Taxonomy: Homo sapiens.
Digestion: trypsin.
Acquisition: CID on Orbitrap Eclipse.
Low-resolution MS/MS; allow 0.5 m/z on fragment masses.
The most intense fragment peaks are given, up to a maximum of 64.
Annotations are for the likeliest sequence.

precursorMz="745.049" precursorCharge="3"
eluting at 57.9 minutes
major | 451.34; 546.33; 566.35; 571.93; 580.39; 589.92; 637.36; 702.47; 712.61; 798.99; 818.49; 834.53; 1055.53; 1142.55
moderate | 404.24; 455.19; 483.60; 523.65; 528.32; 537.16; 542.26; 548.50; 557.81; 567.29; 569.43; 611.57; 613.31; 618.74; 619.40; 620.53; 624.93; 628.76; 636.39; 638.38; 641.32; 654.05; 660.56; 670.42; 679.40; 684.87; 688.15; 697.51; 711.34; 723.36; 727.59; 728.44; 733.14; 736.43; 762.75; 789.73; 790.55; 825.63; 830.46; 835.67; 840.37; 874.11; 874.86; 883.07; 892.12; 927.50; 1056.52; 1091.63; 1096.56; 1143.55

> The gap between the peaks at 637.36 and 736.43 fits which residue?
The gap amounts to 99.07; the matching residue is valine (V) at residue mass 99.07.

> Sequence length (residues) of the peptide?
It contains 15 residues.

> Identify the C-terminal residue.
K = lysine.

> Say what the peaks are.
y1 +K(+304.21) 451.34; y2 +D 566.35; y3 +A 637.36; y4 +V 736.43; y7 +PEE 1091.63; y7++ 546.33; y8++ +S 589.92; y10++ +GA 654.05; y11++ +S 697.51; b1 +(+304.21)-V 404.24; b3 +FC(+57.02) 711.34; b4 +E 840.37; b5 +S 927.50; b7 +GA 1055.53; b7++ 528.32; b8 +S 1142.55; b8++ 571.93; b10++ +PE 684.87; b12++ +EV 798.99; b13++ +A 834.53; b14++ +D 892.12; y3-H2O 619.40; b13-H2O++ 825.63; b14-H2O++ 883.07; y2 13C 567.29; y3 13C 638.38; b7 13C 1056.52; b8 13C 1143.55

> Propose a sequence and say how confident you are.
(+304.21)-VFC(+57.02)ESGASPEEVADK(+304.21) - 99%

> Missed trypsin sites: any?
Missed sites: 0.